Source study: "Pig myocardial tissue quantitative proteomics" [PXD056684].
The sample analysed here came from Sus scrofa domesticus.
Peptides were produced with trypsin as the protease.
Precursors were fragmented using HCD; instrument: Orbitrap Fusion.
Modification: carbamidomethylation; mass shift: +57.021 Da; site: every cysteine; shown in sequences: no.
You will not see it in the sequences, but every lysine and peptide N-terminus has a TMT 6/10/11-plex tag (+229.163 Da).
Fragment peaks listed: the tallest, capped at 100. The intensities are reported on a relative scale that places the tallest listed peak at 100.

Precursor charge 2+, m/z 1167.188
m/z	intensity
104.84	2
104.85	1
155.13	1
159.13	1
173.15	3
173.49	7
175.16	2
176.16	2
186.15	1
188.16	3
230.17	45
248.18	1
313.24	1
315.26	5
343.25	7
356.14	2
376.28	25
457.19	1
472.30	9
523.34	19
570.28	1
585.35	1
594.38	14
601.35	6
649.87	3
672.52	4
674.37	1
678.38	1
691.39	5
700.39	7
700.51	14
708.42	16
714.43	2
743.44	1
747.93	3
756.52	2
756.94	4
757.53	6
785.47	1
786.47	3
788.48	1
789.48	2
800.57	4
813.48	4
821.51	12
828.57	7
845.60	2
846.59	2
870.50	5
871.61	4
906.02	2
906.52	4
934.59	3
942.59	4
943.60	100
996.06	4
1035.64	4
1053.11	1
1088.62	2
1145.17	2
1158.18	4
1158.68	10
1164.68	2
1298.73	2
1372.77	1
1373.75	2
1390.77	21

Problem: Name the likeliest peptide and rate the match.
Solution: LKGADPEETILNAFK
Reliability: 99%
Other possibilities: -

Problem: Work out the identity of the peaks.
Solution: 230.17 is whole tag; 315.26 is a1; 343.25 is b1; 356.14 is int. PEE; 376.28 is y1; 457.19 is int. PEET; 523.34 is y2; 570.28 is int. PEETI; 585.35 is b7 2+; 594.38 is y3; 601.35 is int. KGAD; 649.87 is b8 2+; 672.52 is a2; 691.39 is y4-NH3; 700.39 is b9 2+; 700.51 is b2; 708.42 is y4; 747.93 is b10-H2O 2+; 756.94 is b10 2+; 757.53 is b3; 800.57 is a4; 813.48 is b11 2+; 821.51 is y5; 828.57 is b4; 870.50 is b12 2+; 906.02 is b13 2+; 906.52 is b13 2+ 13C; 934.59 is y6; 943.60 is b5; 996.06 is y14 2+; 1035.64 is y7; 1158.18 is prec-H2O 2+; 1158.68 is prec-NH3 2+; 1164.68 is y8; 1298.73 is b8; 1372.77 is y10-H2O; 1373.75 is y10-NH3; 1390.77 is y10